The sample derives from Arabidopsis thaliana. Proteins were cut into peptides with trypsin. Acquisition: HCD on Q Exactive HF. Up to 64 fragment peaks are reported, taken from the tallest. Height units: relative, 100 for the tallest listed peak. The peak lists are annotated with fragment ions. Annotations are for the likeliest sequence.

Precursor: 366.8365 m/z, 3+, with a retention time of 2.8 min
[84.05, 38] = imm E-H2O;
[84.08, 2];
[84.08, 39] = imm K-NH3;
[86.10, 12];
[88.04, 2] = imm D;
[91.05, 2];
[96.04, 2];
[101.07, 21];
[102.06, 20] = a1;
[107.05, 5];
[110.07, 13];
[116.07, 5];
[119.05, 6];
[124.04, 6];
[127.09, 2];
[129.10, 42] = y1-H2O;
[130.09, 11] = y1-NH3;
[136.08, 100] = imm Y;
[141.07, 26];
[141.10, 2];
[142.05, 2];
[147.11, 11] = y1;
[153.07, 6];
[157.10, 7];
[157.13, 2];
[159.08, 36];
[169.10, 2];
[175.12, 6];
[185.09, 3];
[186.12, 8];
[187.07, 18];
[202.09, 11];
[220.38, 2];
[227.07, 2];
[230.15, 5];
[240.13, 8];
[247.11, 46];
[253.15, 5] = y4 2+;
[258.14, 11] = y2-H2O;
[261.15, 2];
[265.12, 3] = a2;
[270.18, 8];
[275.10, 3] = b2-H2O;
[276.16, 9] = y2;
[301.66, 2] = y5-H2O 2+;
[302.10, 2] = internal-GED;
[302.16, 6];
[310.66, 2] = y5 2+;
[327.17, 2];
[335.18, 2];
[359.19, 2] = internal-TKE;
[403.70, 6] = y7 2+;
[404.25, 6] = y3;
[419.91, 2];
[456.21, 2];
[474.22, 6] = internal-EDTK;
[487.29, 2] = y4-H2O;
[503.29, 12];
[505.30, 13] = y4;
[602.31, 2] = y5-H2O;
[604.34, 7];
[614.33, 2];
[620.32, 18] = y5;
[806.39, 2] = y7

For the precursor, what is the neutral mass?
Multiplying (m/z − 1.00728) by 3 gives a neutral mass of 1097.488 Da.

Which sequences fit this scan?
EYGEDTKEK
Confidence: near certain, 99%

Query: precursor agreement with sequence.
Referenced to the computed m/z of 366.8365, the error is 0.0 ppm.